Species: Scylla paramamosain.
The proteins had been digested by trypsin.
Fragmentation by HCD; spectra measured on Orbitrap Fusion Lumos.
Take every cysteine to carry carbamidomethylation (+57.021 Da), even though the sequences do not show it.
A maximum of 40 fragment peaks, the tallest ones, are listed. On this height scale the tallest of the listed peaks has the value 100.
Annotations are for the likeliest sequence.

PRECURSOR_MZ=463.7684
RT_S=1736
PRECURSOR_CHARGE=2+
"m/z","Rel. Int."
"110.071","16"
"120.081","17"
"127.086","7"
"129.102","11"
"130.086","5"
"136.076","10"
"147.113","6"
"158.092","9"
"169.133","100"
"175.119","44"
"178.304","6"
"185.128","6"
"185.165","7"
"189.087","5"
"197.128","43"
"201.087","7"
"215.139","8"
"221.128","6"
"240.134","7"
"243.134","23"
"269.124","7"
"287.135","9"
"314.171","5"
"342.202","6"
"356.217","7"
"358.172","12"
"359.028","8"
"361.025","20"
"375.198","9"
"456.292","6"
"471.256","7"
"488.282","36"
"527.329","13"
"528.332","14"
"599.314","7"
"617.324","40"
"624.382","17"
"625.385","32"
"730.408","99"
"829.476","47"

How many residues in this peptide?
A total of 8 residues.

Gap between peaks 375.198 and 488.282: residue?
For a gap of 113.084, the match is leucine or isoleucine (L/I), with residue mass 113.084.

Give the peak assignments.
y1 +R 175.119
y3 +AE 375.198
y4 +L 488.282
y5 +E 617.324
y6 +I 730.408
y7 +V 829.476
b2 +PV 197.128
y1-NH3 158.092
y2-NH3 287.135
y3-NH3 358.172
y4-NH3 471.256
y5-H2O 599.314
a2 169.133
int LA 185.128
int AE 201.087
int IE-CO 215.139
int IE 243.134
int ELA 314.171
int VIE 342.202
int IEL 356.217

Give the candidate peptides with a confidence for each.
PVIELAER 99%